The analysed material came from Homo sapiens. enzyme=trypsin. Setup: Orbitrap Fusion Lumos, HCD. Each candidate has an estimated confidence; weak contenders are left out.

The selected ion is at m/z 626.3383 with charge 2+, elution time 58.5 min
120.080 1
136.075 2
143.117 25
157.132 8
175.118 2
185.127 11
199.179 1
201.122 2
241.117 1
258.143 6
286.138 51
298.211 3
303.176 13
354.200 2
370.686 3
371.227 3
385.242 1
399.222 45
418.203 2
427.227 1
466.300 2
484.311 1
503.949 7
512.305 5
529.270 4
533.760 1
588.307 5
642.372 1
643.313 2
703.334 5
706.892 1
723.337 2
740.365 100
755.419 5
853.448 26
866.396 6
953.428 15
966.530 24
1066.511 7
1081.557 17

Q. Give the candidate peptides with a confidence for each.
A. (cam)-IDIIPNPQER
Reliability: 0.85
Alternatives: none in contention

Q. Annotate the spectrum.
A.
143.117,a1
175.118,y1
258.143,a2
286.138,b2
370.686,y6++
371.227,a3
399.222,b3
427.227,y7++
484.311,a4
512.305,b4
529.270,y4
643.313,y5
723.337,y6-NH3
740.365,y6
853.448,y7
966.530,y8
1081.557,y9